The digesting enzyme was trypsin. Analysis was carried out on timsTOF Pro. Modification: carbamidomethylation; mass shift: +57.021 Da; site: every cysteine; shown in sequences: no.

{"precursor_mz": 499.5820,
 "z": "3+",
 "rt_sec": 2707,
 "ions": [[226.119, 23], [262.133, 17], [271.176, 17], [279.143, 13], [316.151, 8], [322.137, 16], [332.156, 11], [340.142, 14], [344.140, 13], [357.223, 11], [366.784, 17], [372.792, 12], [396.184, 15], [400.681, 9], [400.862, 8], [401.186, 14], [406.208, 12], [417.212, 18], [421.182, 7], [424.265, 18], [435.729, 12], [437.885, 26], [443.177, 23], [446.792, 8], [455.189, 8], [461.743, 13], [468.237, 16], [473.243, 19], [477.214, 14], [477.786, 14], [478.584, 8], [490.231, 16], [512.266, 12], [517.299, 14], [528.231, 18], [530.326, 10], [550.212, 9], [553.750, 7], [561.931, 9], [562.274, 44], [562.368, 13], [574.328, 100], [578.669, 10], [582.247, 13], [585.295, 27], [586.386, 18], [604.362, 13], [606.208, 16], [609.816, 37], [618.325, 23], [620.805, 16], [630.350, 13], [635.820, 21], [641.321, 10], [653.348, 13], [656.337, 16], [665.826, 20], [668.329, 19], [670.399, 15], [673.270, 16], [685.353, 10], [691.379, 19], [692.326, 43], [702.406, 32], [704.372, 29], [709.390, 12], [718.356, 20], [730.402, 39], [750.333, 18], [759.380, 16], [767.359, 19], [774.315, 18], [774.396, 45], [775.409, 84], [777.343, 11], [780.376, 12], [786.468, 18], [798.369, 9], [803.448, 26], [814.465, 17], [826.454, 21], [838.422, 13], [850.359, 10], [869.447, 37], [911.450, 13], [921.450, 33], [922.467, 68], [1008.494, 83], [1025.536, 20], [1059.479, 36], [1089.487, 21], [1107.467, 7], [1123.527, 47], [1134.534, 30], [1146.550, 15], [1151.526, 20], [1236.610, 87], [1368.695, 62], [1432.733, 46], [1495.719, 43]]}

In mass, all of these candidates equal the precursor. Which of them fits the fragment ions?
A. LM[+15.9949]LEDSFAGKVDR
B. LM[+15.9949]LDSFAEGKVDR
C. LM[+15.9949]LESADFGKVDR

B; LM[+15.9949]LDSFAEGKVDR. Matching the b and y ions to the spectrum gives 6 for A, 8 for B and 6 for C.

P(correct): 98%
Peak assignments: 517.299 y4; 574.328 y5; 774.396 y7; 1008.494 y9; 1123.527 y10; 562.274 y10²⁺; 1236.610 y11; 692.326 y12²⁺; 685.353 y6-H2O; 553.750 y10-NH3²⁺; 609.816 y11-H2O²⁺; 512.266 b5-CH4SO